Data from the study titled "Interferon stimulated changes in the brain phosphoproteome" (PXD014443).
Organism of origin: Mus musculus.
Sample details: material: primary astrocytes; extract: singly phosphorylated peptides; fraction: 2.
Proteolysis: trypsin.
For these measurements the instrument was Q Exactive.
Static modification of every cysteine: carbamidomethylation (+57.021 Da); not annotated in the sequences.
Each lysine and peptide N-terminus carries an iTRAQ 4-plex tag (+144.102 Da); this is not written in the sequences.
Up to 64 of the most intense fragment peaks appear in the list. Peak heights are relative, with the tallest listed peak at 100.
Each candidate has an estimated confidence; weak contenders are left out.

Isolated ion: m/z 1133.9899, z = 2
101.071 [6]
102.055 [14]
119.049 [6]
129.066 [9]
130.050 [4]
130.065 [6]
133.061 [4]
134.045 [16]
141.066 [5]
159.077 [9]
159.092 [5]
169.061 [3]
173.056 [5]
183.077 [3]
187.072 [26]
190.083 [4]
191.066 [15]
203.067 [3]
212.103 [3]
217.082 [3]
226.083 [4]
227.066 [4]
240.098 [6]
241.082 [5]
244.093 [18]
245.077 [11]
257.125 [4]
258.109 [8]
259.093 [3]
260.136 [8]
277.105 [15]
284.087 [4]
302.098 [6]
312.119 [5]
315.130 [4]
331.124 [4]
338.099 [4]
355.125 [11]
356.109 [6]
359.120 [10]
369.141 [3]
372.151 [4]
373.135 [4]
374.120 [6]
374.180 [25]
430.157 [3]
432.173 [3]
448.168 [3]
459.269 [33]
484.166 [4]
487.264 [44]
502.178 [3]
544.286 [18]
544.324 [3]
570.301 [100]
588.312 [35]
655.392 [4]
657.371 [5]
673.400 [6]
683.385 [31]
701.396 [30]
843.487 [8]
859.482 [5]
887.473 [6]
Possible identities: {"DNLTLWTSDQQDEEAGEGN[Deamidated]": 0.80}
Neutral mass: 2265.965 Da
Identified fragments: 101.071 imm. Q; 102.055 imm. E; 129.066 int AG; 134.045 y1; 159.077 int GE-28; 159.092 imm. W; 169.061 int GE-18; 173.056 y2-18; 187.072 int GE; 191.066 y2; 203.067 int SD; 217.082 int DE-28; 227.066 int DE-18; 240.098 int EAG-18; 241.082 int EE-18; 244.093 int DQ; 245.077 int DE; 257.125 int QQ; 258.109 int EAG; 259.093 int EE; 260.136 b1; 302.098 y3-18; 315.130 int AGEG; 331.124 int SDQ; 355.125 int QDE-18; 356.109 int DEE-18; 359.120 y4-18; 372.151 int DQQ; 373.135 int QDE; 374.120 int DEE; 374.180 b2; 430.157 y5-18; 432.173 int TSDQ; 448.168 y5; 459.269 a3; 487.264 b3; 502.178 int QDEE; 570.301 b4-18; 588.312 b4; 673.400 a5; 683.385 b5-18; 701.396 b5; 859.482 a6; 887.473 b6